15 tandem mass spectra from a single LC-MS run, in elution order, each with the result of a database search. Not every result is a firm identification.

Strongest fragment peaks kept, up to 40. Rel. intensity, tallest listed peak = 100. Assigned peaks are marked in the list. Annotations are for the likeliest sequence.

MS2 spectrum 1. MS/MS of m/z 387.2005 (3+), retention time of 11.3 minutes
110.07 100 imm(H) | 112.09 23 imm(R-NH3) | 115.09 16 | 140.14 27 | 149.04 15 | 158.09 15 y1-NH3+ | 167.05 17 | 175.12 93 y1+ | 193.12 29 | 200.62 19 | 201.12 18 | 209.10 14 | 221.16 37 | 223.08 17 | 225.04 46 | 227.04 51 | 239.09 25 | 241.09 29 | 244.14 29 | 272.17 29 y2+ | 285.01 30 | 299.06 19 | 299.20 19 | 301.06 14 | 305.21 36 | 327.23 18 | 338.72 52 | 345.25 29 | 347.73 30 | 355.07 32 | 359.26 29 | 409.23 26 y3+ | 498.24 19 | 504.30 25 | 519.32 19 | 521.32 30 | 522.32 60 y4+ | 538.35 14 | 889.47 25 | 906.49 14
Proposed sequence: (ac)-TTS(ph)LLLHPR (confidence 25%)
Observed mass: 1158.580 Da

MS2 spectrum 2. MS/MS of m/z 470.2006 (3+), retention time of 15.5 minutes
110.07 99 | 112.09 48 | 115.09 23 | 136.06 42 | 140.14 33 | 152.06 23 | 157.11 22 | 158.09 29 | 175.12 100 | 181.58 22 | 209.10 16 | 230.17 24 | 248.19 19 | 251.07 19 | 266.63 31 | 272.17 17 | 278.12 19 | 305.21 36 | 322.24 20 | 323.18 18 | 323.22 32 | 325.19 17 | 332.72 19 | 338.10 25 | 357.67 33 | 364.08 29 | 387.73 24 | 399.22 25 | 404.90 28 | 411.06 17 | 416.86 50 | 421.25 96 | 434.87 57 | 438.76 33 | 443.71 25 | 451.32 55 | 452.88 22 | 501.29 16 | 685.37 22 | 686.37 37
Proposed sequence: unknown
Observed mass: 1407.580 Da

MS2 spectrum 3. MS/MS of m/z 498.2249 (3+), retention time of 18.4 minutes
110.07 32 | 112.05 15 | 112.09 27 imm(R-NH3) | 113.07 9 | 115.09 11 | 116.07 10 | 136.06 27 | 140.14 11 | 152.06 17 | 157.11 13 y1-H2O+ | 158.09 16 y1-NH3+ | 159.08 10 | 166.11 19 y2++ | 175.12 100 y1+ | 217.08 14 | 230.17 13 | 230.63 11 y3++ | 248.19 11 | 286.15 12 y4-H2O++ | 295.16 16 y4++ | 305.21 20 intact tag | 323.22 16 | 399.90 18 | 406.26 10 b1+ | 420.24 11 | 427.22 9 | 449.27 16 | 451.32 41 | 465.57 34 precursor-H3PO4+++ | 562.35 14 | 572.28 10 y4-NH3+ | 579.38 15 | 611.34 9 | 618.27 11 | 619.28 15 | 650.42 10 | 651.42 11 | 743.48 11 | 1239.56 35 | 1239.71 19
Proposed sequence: (tmtpro)-TS(ph)ESDEERR (confidence 70%); alternatively (tmtpro)-TSES(ph)DEERR (confidence 25%)
Positional isomers that this scan does not fully resolve.
Observed mass: 1491.653 Da

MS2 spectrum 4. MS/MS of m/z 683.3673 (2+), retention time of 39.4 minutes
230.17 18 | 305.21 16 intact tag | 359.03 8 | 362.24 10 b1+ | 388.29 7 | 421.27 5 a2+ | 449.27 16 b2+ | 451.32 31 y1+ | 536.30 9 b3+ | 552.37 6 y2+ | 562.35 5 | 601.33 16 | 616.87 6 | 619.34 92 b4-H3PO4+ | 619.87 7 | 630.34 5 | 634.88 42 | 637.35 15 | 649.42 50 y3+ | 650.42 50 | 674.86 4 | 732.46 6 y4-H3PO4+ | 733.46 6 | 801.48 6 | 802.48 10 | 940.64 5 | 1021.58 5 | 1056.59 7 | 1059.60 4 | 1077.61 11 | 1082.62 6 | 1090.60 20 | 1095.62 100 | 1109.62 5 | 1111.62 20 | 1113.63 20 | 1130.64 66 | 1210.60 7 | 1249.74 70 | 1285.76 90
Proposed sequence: (tmtpro)-GSST(ph)PTK(tmtpro) (confidence 98%)
Molecular formula: C43[13C]14H99N10[15N]4O21P | Observed mass: 1364.720 Da

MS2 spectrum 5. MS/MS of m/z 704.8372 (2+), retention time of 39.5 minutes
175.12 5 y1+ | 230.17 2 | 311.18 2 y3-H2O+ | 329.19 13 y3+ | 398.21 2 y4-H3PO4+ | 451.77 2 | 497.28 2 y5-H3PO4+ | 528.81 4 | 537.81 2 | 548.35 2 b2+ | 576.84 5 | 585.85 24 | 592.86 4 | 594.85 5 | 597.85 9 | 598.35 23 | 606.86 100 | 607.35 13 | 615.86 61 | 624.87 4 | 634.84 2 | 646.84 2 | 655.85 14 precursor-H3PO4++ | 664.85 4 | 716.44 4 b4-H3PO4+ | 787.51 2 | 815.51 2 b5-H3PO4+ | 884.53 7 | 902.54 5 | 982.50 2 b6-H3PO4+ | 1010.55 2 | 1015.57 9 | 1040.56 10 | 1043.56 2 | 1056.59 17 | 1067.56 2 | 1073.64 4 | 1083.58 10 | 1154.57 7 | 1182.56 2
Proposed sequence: (tmtpro)-SRVS(ph)VS(ph)PGR (confidence 80%); alternatively (tmtpro)-S(ph)RVSVS(ph)PGR (confidence 10%)
Positional isomers that this scan does not fully resolve.
Observed mass: 1407.660 Da

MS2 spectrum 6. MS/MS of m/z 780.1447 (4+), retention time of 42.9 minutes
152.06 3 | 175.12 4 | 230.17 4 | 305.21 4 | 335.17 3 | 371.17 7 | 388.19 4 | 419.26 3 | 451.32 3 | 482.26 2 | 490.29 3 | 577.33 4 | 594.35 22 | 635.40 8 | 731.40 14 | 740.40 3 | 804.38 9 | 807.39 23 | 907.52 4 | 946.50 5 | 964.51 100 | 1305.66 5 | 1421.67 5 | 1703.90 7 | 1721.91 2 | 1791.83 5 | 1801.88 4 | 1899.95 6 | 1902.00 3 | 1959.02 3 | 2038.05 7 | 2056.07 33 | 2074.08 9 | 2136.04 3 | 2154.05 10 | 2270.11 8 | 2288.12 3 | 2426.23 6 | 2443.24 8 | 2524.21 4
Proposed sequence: no confident match
Observed mass: 3116.550 Da

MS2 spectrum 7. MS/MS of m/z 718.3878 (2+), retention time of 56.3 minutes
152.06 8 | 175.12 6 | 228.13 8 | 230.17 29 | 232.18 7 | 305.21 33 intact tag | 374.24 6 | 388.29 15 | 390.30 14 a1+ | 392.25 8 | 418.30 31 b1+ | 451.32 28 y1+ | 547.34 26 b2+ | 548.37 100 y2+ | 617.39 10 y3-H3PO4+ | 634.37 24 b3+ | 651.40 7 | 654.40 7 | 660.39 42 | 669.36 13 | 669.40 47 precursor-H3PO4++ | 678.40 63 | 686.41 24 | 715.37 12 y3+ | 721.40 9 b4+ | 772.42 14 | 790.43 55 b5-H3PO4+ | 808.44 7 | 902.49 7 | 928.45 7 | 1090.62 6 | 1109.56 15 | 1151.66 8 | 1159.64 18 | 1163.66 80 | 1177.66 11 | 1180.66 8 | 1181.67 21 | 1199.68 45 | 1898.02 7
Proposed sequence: (tmtpro)-LESSS(ph)PK(tmtpro) (confidence 90%)
Molecular formula: C47[13C]14H105N10[15N]4O22P | Observed mass: 1434.761 Da

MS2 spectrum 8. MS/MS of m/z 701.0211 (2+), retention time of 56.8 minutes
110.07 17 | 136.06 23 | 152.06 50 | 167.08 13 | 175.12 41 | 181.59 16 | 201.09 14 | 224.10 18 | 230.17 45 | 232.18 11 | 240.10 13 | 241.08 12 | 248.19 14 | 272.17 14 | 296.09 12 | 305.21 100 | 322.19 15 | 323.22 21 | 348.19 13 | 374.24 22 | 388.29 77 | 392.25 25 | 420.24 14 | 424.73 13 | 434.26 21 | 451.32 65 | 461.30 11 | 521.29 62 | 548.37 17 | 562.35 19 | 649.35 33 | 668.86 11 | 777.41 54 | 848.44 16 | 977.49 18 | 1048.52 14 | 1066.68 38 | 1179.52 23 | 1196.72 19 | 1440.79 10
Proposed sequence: not identified
Observed mass: 1400.028 Da

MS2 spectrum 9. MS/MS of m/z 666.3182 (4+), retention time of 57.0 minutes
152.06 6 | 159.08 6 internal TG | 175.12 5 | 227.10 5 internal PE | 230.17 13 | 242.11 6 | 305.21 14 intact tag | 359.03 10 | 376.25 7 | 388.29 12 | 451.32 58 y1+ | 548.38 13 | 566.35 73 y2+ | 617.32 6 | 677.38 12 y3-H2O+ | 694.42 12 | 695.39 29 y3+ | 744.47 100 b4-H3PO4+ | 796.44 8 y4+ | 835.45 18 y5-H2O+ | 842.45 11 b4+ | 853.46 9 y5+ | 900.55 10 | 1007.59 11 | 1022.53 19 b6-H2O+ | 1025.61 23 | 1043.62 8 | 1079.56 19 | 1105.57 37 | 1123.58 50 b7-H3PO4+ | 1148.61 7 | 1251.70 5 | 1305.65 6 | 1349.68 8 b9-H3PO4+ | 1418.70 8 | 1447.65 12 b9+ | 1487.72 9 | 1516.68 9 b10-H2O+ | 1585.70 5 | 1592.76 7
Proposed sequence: (tmtpro)-SRLT(ph)PTT(ph)PESSSTGTEDK(tmtpro) (confidence 30%); alternatively (tmtpro)-SRLT(ph)PT(ph)TPESSSTGTEDK(tmtpro) (confidence 25%); alternatively (tmtpro)-S(ph)RLTPTT(ph)PESSSTGTEDK(tmtpro) (confidence 10%); alternatively (tmtpro)-S(ph)RLTPT(ph)TPESSSTGTEDK(tmtpro) (confidence 10%)
Positional isomers that this scan does not fully resolve.
Observed mass: 2661.244 Da

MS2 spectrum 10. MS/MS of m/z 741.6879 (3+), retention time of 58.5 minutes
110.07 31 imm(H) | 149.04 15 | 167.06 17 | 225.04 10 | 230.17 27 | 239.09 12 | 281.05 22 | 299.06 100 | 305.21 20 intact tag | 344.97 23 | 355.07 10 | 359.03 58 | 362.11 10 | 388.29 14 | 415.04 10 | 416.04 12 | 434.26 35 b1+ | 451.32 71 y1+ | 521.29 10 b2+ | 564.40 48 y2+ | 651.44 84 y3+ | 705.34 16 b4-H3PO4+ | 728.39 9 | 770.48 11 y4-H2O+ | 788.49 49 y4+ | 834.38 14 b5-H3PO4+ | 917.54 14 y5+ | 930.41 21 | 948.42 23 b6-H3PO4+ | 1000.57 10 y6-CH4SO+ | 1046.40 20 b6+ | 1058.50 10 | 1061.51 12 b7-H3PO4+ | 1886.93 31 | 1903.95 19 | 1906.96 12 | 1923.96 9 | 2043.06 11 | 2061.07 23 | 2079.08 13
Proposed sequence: (tmtpro)-ESS(ph)DENLM(ox)EHSLK(tmtpro) (confidence 98%)
Molecular formula: C77[13C]14H150N19[15N]4O36PS | Observed mass: 2222.042 Da

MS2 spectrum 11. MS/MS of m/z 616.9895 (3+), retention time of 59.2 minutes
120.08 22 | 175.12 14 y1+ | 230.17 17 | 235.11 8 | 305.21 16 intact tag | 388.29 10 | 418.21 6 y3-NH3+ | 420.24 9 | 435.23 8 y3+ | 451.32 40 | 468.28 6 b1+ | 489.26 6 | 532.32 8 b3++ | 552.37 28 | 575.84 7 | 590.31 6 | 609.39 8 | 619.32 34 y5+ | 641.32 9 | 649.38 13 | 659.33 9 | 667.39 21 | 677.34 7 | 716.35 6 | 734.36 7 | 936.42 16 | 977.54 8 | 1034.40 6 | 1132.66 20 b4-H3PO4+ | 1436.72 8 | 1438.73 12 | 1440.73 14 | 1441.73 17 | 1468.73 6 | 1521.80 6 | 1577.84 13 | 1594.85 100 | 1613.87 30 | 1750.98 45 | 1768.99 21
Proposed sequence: (tmtpro)-YYK(tmtpro)S(ph)PSPYR (confidence 80%); alternatively (tmtpro)-YYK(tmtpro)SPS(ph)PYR (confidence 10%)
Positional isomers that this scan does not fully resolve.
Observed mass: 1847.947 Da

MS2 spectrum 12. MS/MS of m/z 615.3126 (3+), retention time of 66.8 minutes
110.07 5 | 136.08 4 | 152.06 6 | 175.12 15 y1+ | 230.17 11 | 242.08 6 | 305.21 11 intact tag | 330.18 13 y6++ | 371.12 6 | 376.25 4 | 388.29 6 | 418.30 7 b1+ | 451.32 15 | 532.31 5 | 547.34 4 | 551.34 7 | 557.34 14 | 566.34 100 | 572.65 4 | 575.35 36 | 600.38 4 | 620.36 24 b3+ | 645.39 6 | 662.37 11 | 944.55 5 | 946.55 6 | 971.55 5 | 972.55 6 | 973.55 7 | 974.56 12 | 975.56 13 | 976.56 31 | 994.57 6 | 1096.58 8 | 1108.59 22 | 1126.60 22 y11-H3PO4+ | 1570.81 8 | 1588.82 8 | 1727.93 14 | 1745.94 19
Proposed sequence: (tmtpro)-ISDPLTSS(ph)PGRSSR (confidence 65%); alternatively (tmtpro)-ISDPLTS(ph)SPGRSSR (confidence 15%); alternatively (tmtpro)-ISDPLT(ph)SSPGRSSR (confidence 10%)
Positional isomers that this scan does not fully resolve.
Observed mass: 1842.916 Da

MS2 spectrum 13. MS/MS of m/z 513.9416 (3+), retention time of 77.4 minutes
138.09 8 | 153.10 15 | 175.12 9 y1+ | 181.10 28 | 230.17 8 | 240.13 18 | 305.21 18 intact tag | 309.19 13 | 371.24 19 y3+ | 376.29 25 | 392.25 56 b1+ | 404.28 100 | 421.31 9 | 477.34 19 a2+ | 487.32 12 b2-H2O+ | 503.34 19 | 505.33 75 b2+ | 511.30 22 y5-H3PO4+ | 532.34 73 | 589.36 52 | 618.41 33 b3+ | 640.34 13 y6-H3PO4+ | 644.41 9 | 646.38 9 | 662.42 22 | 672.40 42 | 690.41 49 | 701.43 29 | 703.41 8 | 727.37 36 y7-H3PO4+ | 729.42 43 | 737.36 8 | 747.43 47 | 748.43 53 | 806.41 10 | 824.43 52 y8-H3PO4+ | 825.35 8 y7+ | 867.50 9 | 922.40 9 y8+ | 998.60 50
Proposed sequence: (tmtpro)-SILPSEAS(ph)PVR (confidence 99%)
Molecular formula: C58[13C]7H112N15[15N]2O23P | Observed mass: 1538.803 Da

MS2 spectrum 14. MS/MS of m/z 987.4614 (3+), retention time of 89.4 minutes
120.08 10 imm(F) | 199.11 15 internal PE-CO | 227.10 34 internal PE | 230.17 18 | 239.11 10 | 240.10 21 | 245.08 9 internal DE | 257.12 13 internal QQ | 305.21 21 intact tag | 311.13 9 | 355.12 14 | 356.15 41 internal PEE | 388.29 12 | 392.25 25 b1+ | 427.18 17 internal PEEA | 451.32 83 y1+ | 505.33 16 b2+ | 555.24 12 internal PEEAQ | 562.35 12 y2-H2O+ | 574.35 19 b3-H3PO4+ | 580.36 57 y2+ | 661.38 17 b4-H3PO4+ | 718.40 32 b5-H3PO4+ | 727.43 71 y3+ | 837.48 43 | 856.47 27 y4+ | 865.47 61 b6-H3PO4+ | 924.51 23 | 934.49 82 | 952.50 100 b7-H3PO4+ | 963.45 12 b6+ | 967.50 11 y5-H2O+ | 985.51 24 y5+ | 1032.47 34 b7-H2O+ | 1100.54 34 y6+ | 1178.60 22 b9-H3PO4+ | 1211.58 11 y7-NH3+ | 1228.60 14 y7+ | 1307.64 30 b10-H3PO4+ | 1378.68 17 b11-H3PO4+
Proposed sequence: (tmtpro)-SLS(ph)SGFSPEEAQQQDEEFEK(tmtpro) (confidence 70%); alternatively (tmtpro)-SLSS(ph)GFSPEEAQQQDEEFEK(tmtpro) (confidence 25%)
Positional isomers that this scan does not fully resolve.
Observed mass: 2959.362 Da

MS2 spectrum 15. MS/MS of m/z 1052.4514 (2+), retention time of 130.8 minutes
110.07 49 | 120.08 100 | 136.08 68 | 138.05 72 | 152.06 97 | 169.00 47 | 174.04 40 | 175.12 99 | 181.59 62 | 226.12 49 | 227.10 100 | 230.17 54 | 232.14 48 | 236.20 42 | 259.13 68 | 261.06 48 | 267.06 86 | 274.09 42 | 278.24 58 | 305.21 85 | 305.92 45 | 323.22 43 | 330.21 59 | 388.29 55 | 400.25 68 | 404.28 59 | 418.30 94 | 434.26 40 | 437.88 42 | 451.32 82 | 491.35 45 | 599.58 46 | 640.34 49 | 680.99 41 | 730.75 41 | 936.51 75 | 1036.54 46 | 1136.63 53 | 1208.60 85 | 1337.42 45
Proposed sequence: unassigned
Observed mass: 2102.888 Da

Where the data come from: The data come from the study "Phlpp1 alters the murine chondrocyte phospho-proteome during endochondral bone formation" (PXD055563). The origin of the sample is Mus musculus. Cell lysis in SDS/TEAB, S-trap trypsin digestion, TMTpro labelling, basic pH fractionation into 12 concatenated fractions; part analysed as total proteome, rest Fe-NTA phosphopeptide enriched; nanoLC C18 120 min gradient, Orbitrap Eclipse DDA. The sample: material: chondrocytes; extract: phosphopeptide enriched (Fe-NTA); fraction: 09. Protease for the digest: trypsin.